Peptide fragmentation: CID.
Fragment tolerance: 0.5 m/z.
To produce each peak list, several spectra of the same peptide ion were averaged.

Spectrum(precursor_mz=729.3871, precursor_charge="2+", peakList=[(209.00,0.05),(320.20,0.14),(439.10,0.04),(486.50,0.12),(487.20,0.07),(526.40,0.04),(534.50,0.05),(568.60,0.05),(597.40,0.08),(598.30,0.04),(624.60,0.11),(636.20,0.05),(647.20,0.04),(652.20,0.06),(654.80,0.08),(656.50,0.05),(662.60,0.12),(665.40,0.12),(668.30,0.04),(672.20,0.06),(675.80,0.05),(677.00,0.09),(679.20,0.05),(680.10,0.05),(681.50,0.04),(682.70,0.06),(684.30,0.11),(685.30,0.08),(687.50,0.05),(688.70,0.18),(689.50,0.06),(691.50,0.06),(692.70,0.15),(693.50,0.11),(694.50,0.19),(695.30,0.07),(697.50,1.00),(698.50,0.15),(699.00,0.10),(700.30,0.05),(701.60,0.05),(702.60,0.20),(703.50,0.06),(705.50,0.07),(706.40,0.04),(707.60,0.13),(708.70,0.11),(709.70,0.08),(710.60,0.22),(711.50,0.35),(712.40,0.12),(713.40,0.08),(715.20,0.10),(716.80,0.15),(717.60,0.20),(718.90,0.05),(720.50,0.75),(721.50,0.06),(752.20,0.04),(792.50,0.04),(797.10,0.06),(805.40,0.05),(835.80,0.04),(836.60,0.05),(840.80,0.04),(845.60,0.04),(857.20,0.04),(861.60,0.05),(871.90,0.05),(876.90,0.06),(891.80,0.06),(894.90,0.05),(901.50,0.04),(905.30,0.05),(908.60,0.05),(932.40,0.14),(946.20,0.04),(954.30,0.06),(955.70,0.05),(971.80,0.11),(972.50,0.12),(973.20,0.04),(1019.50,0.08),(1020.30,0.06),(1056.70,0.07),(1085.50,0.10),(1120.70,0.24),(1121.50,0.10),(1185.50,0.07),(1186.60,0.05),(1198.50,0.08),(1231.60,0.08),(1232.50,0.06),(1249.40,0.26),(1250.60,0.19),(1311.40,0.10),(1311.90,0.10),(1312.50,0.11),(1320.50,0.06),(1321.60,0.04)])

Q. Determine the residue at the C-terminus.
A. Lysine (K)

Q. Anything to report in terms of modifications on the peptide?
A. Yes, this peptide carries oxidation on M8.

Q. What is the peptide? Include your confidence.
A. HAETSAIM[+15.9949]DLLLK - confident, 99%

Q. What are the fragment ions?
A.
  486.50 y4
  861.60 y7
  932.40 y8
  1019.50 y9
  1120.70 y10
  526.40 b5
  597.40 b6
  710.60 b7
  972.50 b9
  1085.50 b10
  1198.50 b11
  1311.90 b12
  320.20 b3-H2O
  720.50 parent-H2O++
  1121.50 y10 iso1

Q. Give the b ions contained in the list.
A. b5, b6, b7, b9, b10, b11 and b12.

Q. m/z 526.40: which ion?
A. Ion b5 is the peak at m/z 526.40: the first 5 residues (HAETS), charge 1+.

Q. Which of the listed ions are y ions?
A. y4, y7, y8, y9 and y10.

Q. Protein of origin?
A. Extragenic suppressor of kinetochore protein 1 (ekc1, O74511), residues 169 to 181.